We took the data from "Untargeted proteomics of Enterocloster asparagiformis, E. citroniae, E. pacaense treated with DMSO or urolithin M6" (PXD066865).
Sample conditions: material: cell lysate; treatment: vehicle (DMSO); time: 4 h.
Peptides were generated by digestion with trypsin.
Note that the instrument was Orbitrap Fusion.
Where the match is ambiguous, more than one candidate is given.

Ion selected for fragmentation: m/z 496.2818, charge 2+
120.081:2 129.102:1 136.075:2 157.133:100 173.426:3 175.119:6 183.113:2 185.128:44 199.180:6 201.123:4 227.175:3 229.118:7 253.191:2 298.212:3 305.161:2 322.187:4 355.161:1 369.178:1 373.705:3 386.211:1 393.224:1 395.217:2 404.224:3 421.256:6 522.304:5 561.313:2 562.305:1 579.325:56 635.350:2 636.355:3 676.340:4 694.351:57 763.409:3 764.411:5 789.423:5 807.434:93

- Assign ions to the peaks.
  120.081 -> imm F | 157.133 -> a2 | 175.119 -> y1 | 183.113 -> int(TV-18) | 185.128 -> b2 | 199.180 -> int(IL-28) | 201.123 -> int(TV) | 227.175 -> int(IL) | 229.118 -> int(LD) | 298.212 -> b3 | 305.161 -> y2-17 | 322.187 -> y2 | 395.217 -> y7-18^2 | 404.224 -> y7^2 | 421.256 -> y3 | 522.304 -> y4 | 561.313 -> y5-18 | 579.325 -> y5 | 676.340 -> y6-18 | 694.351 -> y6 | 789.423 -> y7-18 | 807.434 -> y7

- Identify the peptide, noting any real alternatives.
  1. AILDGTVFR - almost certain, 99%

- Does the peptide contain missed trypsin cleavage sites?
  Zero missed sites.